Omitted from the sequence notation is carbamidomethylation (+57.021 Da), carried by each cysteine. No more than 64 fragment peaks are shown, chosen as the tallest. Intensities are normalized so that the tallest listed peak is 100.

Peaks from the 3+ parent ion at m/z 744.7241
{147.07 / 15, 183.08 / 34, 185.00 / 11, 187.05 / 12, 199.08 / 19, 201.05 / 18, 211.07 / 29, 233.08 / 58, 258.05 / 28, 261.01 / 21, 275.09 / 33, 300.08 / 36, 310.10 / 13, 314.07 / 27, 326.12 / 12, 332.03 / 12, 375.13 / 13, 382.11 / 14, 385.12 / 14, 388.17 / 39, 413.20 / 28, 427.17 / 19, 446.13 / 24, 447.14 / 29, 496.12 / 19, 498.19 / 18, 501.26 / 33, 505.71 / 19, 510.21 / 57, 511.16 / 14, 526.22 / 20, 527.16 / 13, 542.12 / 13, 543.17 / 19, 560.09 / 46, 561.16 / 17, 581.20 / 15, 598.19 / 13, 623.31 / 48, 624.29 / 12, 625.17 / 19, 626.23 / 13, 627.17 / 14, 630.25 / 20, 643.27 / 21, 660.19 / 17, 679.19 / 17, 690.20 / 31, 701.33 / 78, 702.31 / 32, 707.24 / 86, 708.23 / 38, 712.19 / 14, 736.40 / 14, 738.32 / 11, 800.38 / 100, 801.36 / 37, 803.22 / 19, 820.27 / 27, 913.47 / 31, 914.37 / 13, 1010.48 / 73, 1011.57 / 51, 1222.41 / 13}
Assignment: M[+15.9949]INANFLADTDPLVAEIIQK (very strong)
Modified residues: oxidation on M1 | Calculated mass: 2231.1508 Da | Matched intensity: 61% | Backbone bonds with an ion: 15 of 19 | Protein: Serine hydroxymethyltransferase (glyA, Q111H1) | Residues: 1-20 | Observed mass: 2231.150 Da | Residues whose order the peaks leave open: M1-I2, A8-D11
Ion assignments: 147.07 -> y1+, 233.08 -> a2+, 258.05 -> y2-NH3+, 261.01 -> b2+, 275.09 -> y2+, 375.13 -> b3+, 388.17 -> y3+, 446.13 -> b4+, 501.26 -> y4+, 505.71 -> y9++, 542.12 -> b5-H2O+, 543.17 -> b5-NH3+, 560.09 -> b5+, 561.16 -> b5+ 13C, 630.25 -> y5+, 660.19 -> b12++, 679.19 -> a6+, 690.20 -> b6-NH3+, 701.33 -> y6+, 702.31 -> y6+ 13C, 707.24 -> b6+, 708.23 -> b6+ 13C, 800.38 -> y7+, 801.36 -> y7+ 13C, 803.22 -> b7-NH3+, 820.27 -> b7+, 913.47 -> y8+, 914.37 -> y8+ 13C, 1010.48 -> y9+, 1011.57 -> y9+ 13C, 1222.41 -> b11+

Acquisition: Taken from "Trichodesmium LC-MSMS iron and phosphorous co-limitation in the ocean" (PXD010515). The sample was sourced from Trichodesmium erythraeum IMS101. Digested with trypsin. Run on Orbitrap Fusion. Fragment masses are of low resolution, good to about 0.5 m/z.